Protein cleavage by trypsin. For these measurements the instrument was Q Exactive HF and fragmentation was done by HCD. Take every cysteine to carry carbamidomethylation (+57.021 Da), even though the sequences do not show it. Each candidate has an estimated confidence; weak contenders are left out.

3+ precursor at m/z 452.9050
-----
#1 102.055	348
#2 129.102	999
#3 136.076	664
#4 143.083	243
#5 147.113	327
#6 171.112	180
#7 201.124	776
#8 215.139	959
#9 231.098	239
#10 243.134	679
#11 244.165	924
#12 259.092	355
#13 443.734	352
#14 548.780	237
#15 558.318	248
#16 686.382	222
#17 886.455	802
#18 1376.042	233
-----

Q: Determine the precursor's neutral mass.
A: It is 1355.693 Da, since (m/z − 1.00728) × 3 gives that value.

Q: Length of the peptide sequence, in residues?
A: A total of 12 residues.

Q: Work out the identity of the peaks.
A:
  147.113 y1
  244.165 y2
  558.318 y5
  686.382 y6
  886.455 y8
  443.734 y8++
  243.134 b2
  129.102 y1-H2O
  548.780 y10-H2O++
  215.139 a2
  171.112 internal-VA
  231.098 internal-EE-CO
  259.092 internal-EE
  102.055 Imm-E

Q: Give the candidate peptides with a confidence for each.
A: {"IEEVAEQDKAPK": "near certain"}

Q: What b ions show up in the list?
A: b2.